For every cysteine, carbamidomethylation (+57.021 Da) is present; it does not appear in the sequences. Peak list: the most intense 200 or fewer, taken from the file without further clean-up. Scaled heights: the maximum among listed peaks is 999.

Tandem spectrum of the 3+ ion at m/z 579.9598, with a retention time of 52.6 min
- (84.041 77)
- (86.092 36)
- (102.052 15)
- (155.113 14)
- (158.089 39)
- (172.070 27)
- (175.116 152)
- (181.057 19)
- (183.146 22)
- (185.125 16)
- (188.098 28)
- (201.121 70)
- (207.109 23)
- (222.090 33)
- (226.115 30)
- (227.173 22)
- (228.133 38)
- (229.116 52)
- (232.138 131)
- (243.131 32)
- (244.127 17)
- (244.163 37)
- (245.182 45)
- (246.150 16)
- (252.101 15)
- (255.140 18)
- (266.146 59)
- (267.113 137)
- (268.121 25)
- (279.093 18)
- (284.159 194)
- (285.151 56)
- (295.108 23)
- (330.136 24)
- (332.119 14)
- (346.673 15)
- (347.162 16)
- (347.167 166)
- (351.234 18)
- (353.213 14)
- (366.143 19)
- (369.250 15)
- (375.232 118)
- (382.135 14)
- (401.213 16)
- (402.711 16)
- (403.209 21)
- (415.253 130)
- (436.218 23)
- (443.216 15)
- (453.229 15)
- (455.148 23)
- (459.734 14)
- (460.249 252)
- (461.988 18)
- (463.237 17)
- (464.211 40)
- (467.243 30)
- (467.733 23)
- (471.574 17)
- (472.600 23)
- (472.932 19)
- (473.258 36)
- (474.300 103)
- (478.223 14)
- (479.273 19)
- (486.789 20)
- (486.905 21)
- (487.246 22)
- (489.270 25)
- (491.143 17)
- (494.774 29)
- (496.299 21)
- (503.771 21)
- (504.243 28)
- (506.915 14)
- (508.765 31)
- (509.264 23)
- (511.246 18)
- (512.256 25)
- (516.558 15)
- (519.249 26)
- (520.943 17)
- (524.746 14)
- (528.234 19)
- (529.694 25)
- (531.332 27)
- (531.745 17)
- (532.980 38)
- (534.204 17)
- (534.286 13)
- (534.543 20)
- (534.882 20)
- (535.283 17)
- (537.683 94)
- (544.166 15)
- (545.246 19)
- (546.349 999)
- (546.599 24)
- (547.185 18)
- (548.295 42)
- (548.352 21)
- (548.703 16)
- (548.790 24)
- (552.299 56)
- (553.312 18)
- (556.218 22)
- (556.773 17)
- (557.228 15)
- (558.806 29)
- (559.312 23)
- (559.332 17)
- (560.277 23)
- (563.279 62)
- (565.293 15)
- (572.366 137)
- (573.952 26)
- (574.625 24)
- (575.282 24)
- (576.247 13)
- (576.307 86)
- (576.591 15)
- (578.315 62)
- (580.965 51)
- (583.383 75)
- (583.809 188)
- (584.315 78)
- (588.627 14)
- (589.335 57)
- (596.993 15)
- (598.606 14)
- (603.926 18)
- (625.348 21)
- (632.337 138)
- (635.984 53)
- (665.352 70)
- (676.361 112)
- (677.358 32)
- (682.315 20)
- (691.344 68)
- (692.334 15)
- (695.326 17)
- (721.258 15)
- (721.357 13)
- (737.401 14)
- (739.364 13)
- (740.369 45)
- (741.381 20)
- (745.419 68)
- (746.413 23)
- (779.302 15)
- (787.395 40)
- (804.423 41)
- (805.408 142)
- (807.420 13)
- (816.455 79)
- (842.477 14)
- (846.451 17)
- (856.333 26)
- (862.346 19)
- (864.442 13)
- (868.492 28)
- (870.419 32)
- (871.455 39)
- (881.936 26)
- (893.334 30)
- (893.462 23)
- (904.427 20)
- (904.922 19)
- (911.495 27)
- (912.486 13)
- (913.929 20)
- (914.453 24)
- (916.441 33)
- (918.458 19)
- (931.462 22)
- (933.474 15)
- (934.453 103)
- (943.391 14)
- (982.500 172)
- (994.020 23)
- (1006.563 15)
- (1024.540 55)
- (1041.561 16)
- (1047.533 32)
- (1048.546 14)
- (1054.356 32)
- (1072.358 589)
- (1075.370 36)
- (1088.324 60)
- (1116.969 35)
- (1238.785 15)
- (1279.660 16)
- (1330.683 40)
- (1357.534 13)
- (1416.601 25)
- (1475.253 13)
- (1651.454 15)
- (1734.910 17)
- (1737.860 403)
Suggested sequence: DKGYVQLEESDVLSR
Confidence: 0.99
PTMs: none | Chemical formula: C74H120N20O28 | Calculated monoisotopic mass: 1736.8581 Da | Error: -0.3 ppm | Share of listed intensity explained: 19% | Bonds covered: 11 of 14 | From protein: Proteasome subunit beta (psmB, A0A1N5UWX1) | Position in protein: 189-203 | Taxon: Cuniculiplasma divulgatum | Order taken from the database: D1-K2, G3-Y4, L13-S14
Peak assignments:
y1 175.116
y3 375.232
y4 474.300
y5 589.335
y6 676.361
y7 805.408
y7²⁺ 403.209
y8 934.453
y8²⁺ 467.733
y9 1047.533
b2 244.127
b4 464.211
b5 563.279
b6 691.344
b7 804.423
b7²⁺ 402.711
b8 933.474
b8²⁺ 467.243
b10²⁺ 575.282
b12²⁺ 682.315
y13-NH3²⁺ 739.364
b2-H2O 226.115
b7-NH3 787.395
b8-NH3 916.441
a4 436.218
precursor-H2O³⁺ 573.952
precursor 1737.860

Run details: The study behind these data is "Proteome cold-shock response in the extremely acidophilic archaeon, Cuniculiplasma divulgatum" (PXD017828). Sample organism: Cuniculiplasma divulgatum. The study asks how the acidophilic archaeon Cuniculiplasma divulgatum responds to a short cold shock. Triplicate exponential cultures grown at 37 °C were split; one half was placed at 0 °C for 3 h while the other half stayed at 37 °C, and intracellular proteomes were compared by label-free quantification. The sample: strain: S5 (JCM 30642T); material: cells; medium: modified DSMZ medium 88. Cleaved with trypsin.